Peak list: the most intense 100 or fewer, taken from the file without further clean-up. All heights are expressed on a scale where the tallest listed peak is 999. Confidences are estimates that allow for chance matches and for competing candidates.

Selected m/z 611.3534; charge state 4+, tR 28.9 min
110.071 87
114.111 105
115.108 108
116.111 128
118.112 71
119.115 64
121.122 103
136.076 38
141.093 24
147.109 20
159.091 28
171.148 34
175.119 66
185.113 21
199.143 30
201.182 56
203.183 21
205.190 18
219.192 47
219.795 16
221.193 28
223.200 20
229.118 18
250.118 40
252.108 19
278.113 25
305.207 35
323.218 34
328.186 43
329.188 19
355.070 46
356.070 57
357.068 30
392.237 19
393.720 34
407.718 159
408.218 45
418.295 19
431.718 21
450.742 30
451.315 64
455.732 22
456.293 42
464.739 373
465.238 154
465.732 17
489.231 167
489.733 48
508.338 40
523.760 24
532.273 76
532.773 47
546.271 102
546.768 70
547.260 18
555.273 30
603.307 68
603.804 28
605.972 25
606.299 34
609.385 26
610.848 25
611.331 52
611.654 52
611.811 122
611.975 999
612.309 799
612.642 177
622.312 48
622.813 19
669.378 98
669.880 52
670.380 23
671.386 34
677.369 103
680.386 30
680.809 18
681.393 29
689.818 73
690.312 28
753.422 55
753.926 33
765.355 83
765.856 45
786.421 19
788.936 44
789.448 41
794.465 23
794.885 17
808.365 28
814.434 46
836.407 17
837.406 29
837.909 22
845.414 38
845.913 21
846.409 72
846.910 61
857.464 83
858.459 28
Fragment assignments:
451.315 → y1 +K[iTRAQ8plex]
508.338 → y2 +G
609.385 → y3 +T
418.295 → b1 +[iTRAQ8plex]-I
669.378 → b7++
753.422 → b9++ +PA
788.936 → b10++ +A
114.111 → reporter ion
115.108 → reporter ion
116.111 → reporter ion
118.112 → reporter ion
119.115 → reporter ion
121.122 → reporter ion
669.880 → b7++ isotope
670.380 → b7++ 2nd isotope
753.926 → b9++ isotope
Candidates, best first:
#1 [iTRAQ8plex]-IGK[iTRAQ8plex]DEADPAAVSATGK[iTRAQ8plex] [fairly confident, 90%]
Modified residues: an iTRAQ 8-plex tag on the N-terminus, an iTRAQ 8-plex tag on K3 and an iTRAQ 8-plex tag on K16
Molecular formula: C85[13C]21H180N27[15N]3O34
Calculated monoisotopic mass: 2441.3894 Da
Explained intensity: 15%
Bond coverage: 7 of 15
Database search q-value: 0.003
Protein: Putative filamin-A isoform X4 (C7M84_021889, A0A3R7Q393)
Protein positions: 697-712
Organism: Penaeus vannamei
Precursor neutral mass: 2441.384 Da

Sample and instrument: Species of origin: Penaeus vannamei. Recorded for this sample: material: hepatopancreas; treatment: white spot syndrome virus infection; time: 12 h post infection. Cleavage enzyme: trypsin. Analysis was carried out on Q Exactive HF.